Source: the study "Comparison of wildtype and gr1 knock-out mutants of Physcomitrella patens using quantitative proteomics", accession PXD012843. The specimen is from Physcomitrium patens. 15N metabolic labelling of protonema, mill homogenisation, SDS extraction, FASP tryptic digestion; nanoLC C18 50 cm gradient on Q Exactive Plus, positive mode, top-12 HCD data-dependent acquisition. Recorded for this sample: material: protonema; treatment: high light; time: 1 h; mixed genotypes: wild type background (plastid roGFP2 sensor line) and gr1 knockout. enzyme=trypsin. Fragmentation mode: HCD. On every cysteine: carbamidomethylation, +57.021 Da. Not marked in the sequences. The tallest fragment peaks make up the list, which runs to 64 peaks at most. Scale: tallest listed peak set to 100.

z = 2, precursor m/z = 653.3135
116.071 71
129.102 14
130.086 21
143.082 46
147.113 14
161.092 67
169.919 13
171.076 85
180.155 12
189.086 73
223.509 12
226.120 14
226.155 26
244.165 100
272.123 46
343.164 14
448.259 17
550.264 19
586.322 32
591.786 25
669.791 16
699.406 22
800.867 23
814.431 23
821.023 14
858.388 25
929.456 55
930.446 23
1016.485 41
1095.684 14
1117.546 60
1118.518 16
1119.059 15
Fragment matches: y1 147.113 | y2 244.165 | y5 586.322 | y6 699.406 | y7 814.431 | y8 929.456 | y9 1016.485 | y10 1117.546 | b2 189.086 | y1-H2O 129.102 | y1-NH3 130.086 | y2-H2O 226.155 | y10-H2O++ 550.264 | b2-H2O 171.076 | b3-H2O 272.123 | a2 161.092 | internal LDN 343.164
Best hit: STTSDDLDNLPK (confidence 99%)
Elemental formula: C53H88N14O24
Theoretical neutral mass: 1304.6096 Da
Share of listed intensity explained: 67%
From protein: ER lumen protein retaining receptor (LOC112278447, A9TPH1)
Organism: Physcomitrium patens